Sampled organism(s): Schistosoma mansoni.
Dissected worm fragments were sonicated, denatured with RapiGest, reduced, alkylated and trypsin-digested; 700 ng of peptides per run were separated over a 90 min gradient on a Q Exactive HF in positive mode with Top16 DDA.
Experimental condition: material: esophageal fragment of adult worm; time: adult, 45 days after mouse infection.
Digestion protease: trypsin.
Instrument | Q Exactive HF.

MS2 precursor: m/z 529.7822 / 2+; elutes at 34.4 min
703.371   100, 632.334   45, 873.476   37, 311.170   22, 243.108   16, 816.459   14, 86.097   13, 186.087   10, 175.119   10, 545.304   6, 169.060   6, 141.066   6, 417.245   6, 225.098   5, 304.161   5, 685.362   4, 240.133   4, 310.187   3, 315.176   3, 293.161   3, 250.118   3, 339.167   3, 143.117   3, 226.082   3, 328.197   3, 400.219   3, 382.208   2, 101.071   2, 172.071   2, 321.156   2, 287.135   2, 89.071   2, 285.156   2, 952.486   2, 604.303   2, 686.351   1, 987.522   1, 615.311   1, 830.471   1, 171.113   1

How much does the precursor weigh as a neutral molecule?
Subtract 1.00728 from the m/z and multiply the result by 2: 1057.550 Da.

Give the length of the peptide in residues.
10 residues.

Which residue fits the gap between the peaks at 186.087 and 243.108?
Subtraction gives 57.021, which matches the residue mass of glycine (G) (57.021).

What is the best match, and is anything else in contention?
{"ANGLASQLER": 0.99}

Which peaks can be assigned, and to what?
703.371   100 y6, 632.334   45 y5, 873.476   37 y8, 311.170   22 none, 243.108   16 b3, 816.459   14 y7, 86.097   13 Imm-L/I, 186.087   10 b2, 175.119   10 y1, 545.304   6 y4, 169.060   6 b2-NH3, 141.066   6 none, 417.245   6 y3, 225.098   5 b3-H2O, 304.161   5 y2, 685.362   4 y6-H2O, 240.133   4 none, 310.187   3 none, 315.176   3 none, 293.161   3 none, 250.118   3 none, 339.167   3 b4-NH3, 143.117   3 int GL-CO, 226.082   3 b3-NH3, 328.197   3 none, 400.219   3 y3-NH3, 382.208   2 none, 101.071   2 Imm-Q, 172.071   2 int NG, 321.156   2 none, 287.135   2 y2-NH3, 89.071   2 none, 285.156   2 int NGL, 952.486   2 none, 604.303   2 none, 686.351   1 y6-NH3, 987.522   1 y9, 615.311   1 y5-NH3, 830.471   1 none, 171.113   1 int GL

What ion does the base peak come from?
The ion y6 accounts for m/z 703.371: the last 6 residues (ASQLER), charge 1+.

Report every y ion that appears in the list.
y1, y2, y3, y4, y5, y6, y7, y8 and y9.